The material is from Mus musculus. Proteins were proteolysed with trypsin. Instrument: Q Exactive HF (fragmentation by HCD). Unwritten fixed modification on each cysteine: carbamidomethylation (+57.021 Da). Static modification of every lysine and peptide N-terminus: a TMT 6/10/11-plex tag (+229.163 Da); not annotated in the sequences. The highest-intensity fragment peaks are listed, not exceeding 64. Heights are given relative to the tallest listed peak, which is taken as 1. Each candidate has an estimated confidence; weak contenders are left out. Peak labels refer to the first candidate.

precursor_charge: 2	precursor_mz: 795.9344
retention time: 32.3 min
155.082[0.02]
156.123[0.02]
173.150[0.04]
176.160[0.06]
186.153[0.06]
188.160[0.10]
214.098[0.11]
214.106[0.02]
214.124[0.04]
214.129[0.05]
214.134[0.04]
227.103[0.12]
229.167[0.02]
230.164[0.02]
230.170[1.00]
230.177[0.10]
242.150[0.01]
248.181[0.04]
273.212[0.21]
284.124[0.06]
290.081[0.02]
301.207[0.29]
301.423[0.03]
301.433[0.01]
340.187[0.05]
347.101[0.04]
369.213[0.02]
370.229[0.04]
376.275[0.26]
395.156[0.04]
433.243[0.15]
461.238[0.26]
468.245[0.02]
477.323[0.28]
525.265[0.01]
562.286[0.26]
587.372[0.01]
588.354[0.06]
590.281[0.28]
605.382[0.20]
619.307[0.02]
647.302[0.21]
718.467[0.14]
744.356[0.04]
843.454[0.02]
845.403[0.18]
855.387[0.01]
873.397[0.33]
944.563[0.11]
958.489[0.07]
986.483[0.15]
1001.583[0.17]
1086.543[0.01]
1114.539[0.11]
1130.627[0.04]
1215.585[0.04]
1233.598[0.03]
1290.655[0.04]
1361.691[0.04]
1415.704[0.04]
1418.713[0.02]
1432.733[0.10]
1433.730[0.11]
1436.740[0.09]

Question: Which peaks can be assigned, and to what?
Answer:
tag ion 230.170
b6 873.397
b1 301.207
b3 590.281
y2 477.323
a3 562.286
b2 461.238
y1 376.275
b4 647.302
a1 273.212
y3 605.382
a6 845.403
y7 1001.583
a2 433.243
b7 986.483
y4 718.467
internal-PE 227.103
y6 944.563
b8 1114.539
a7 958.489
internal-EGP 284.124
y3-NH3 588.354
internal-PEL 340.187
internal-CEG 347.101
b9 1215.585
b5 744.356
y8 1130.627
y9 1290.655
a4 619.307
internal-CE 290.081
internal-PELQ 468.245
internal-GP 155.082
a8 1086.543
y3-H2O 587.372
b6-H2O 855.387
internal-LQ 242.150

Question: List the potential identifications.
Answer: ACEGPELQTK [99%]

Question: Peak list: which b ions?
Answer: b1, b2, b3, b4, b5, b6, b7, b8 and b9.

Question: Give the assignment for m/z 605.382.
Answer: The signal at m/z 605.382 corresponds to y3, namely the last 3 residues (QTK), charge 1+.

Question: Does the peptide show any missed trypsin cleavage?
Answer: Missed cleavages: none.

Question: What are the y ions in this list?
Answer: y1, y2, y3, y4, y6, y7, y8 and y9.